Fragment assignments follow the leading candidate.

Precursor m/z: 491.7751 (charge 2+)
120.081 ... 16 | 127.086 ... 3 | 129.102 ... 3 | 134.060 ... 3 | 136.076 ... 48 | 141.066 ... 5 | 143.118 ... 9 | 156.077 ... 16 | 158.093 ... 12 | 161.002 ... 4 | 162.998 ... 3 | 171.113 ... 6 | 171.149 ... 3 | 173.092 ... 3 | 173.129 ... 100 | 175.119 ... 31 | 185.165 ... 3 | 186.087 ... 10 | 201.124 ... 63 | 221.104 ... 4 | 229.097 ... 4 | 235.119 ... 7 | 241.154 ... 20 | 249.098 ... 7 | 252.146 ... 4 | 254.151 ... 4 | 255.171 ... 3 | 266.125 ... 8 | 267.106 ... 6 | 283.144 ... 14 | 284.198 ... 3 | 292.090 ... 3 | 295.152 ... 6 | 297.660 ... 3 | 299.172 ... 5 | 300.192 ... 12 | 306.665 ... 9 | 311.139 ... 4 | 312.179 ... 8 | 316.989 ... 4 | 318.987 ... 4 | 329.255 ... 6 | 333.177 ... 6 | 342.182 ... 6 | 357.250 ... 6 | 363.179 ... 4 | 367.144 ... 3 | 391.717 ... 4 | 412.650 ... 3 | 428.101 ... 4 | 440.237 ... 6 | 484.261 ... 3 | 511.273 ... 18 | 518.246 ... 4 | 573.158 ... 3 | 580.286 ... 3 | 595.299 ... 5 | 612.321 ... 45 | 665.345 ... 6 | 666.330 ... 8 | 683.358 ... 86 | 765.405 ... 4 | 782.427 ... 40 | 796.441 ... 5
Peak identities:
175.119: y(1) +R
312.179: y(2) +H
440.237: y(3) +Q
511.273: y(4) +A
612.321: y(5) +T
306.665: y(5)^2+
683.358: y(6) +A
342.182: y(6)^2+
782.427: y(7) +V
391.717: y(7)^2+
201.124: b(2) +SL
300.192: b(3) +V
158.093: y(1)-NH3
295.152: y(2)-NH3
595.299: y(5)-NH3
297.660: y(5)-H2O^2+
665.345: y(6)-H2O
666.330: y(6)-NH3
333.177: y(6)-H2O^2+
765.405: y(7)-NH3
173.129: a(2)
143.118: internal VA-CO
171.113: internal VA
173.092: internal AT
266.125: internal QH
284.198: internal LVA
Likeliest peptide: SLVATAQHR 0.99
Modified residues: none | Molecular formula: C41H71N15O13 | Monoisotopic mass: 981.5356 Da | Precursor mass error: +0.1 ppm | Explained intensity: 67% | Source protein: Signal recognition particle subunit SRP72 (PTSG_00912, F2TXU8) | Location: 171-179 | Order not shown by the fragments: S1-L2

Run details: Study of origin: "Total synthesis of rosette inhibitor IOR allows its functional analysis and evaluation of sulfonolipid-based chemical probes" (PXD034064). Protease used: trypsin.